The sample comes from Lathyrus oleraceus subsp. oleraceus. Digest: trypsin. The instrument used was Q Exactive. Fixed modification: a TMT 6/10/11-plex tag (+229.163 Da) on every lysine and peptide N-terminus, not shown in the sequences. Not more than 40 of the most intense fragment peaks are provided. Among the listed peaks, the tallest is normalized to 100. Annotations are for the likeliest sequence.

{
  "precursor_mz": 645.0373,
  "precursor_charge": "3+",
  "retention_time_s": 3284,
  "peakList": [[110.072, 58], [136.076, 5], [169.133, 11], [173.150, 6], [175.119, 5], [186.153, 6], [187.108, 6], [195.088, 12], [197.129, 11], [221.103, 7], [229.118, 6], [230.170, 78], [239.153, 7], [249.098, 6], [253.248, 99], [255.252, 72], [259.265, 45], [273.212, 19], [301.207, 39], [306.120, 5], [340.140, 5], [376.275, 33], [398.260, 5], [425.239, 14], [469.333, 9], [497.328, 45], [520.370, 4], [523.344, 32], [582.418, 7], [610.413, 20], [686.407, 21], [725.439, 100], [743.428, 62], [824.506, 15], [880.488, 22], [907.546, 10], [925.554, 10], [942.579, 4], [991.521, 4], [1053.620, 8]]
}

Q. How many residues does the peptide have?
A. Residues: 13.

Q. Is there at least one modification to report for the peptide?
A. Nope.

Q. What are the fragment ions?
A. y1 (376.275), y2 (523.344), y3 (686.407), y4 (743.428), y5 (880.488), b1 (301.207), b2 (398.260), b3 (497.328), b4 (610.413), b5 (725.439), b6 (824.506), b7 (925.554), b8 (1053.620), y6-NH3 (991.521), b7-H2O (907.546), a1 (273.212), a3 (469.333), a4 (582.418), internal PV-CO (169.133), internal HG (195.088), internal PV (197.129), internal ID (229.118), internal PVID (425.239), immonium H (110.072), immonium Y (136.076), whole tag (230.170)

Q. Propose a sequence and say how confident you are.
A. APVIDVTQHGYFK, near certain, 99%

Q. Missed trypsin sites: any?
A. None.

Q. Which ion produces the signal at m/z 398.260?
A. The peak at m/z 398.260 comes from b2, that is, the first 2 residues (AP), charge 1+.

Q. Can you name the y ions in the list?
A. y1, y2, y3, y4 and y5.

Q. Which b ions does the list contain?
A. b1, b2, b3, b4, b5, b6, b7 and b8.